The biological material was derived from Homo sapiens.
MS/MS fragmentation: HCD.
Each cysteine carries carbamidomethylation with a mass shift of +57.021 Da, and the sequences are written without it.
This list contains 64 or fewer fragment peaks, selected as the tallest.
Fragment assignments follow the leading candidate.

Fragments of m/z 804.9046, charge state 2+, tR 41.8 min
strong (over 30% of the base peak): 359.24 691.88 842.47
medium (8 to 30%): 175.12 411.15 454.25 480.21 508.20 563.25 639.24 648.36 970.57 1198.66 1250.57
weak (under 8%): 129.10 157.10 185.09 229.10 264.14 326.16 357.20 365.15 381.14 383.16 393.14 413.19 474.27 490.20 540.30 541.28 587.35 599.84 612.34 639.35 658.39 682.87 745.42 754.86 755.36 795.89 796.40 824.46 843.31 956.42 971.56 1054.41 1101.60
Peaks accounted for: 175.12 y1 +R; 359.24 y3 +AI; 474.27 y4 +D; 587.35 y5 +L; 658.39 y6 +A; 745.42 y7 +S; 842.47 y8 +P; 970.57 y9 +K; 1101.60 y10 +M; 1198.66 y11 +P; 599.84 y11^2+; 648.36 y12^2+ +P; 691.88 y13^2+ +S; 411.15 b4; 508.20 b5 +P; 639.24 b6 +M; 1250.57 b12; 824.46 y8-H2O; 639.35 y12-H2O^2+; 682.87 y13-H2O^2+; 393.14 b4-H2O; 490.20 b5-H2O; 383.16 a4; 480.21 a5; 795.89 parent-H2O^2+; 796.40 parent-NH3^2+; 157.10 SP-CO internal; 185.09 SP internal; 229.10 PM internal; 357.20 PMK internal; 413.19 SPPM internal; 454.25 PPMK internal; 541.28 PMKPS internal
ID: (pyro)-QDSPPMKPSALDAIR (confidence 0.99)
Modified residues: cyclisation to pyroglutamate on the N-terminus
Calculated mass: 1607.7977 Da
Bond coverage: 12 of 14
From protein: Reticulon-1 (RTN1, Q16799)
Location: 485-499
Precursor neutral mass: 1607.795 Da